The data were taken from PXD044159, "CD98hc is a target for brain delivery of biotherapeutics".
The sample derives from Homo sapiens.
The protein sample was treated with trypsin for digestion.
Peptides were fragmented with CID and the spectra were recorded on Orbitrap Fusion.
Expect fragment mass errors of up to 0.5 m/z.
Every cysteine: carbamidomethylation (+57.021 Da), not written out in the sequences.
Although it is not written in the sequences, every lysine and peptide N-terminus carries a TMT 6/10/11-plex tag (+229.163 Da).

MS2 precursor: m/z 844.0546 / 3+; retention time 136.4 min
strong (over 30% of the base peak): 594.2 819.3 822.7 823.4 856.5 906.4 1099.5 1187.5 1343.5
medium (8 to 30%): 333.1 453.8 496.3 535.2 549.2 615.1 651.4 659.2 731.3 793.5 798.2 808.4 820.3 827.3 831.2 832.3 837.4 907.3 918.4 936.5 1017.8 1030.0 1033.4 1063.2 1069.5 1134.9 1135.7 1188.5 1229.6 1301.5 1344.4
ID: STMPFLYCNPGDVCYYASR
P(correct): 99%
Other candidates: none found
Mods: only the fixed ones
Formula: C109[13C]4H165N26[15N]O33S3
Calculated mass: 2529.1330 Da
Precursor mass error: +3.6 ppm
Intensity explained: 72%
Bonds covered: 13 of 18
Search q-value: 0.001
From protein: Collagen alpha-2(IV) chain (COL4A2, P08572)
Protein's organism: Homo sapiens
Observed mass: 2529.142 Da
Order not fixed by the main ion series: S1-M3, P4-F5, P10-G11, S18-R19
Fragment ions: 819.3: y6; 1343.5: b9; 856.5: b13++; 906.4: b6; 1187.5: y10; 1099.5: b16++; 594.2: y10++; 1069.5: b7; 793.5: b5; 549.2: b3; 651.4: y11++; 918.4: y7; 535.2: b7++; 1134.9: b17++; 1229.6: b8; 496.3: y4; 453.8: b6++; 1344.4: b9 M+1; 820.3: y6 M+1; 1301.5: y11; 936.5: b14++; 1017.8: b15++; 907.3: b6 M+1; 1188.5: y10 M+1; 659.2: y5; 1033.4: y8; 333.1: y3; 731.3: y12++